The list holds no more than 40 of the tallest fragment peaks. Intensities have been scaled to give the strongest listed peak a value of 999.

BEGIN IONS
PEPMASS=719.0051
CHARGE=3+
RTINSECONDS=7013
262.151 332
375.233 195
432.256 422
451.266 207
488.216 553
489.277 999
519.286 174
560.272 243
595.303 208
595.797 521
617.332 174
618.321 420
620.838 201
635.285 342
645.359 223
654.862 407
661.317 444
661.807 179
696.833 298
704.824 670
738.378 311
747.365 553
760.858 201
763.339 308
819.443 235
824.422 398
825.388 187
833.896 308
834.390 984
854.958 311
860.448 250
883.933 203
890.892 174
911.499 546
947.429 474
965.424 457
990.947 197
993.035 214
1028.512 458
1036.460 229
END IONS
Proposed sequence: GAMEVFQAMAMQLEQ[Deamidated]GGLSR
Estimated confidence: near certain, 99%
Monoisotopic mass: 2153.9908 Da
Mass error: +1.2 ppm
Bonds covered: 14 of 19
Neutral mass: 2153.993 Da
Residues the ladder does not order: G1-E4, M11-Q12, S19-R20
Fragment ions:
262.151	y2
375.233	y3
432.256	y4
488.216	b5
489.277	y5
560.272	y10++
595.797	y11++
618.321	y6
635.285	b6
661.317	y12++
696.833	y13++
747.365	y7
760.858	y14++
763.339	b7
825.388	y15-H2O++
834.390	b8
860.448	y8
883.933	y16++
965.424	b9
1036.460	b10

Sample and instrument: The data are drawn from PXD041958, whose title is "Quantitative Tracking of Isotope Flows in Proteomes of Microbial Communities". Experimental condition: organism: acid mine drainage microbial community; material: biofilm; time: time point 0; setting: laboratory bioreactor, 40 °C, aerobic. Proteolysis was carried out with trypsin. The spectra come from LTQ Orbitrap Velos, and fragmentation was by CID.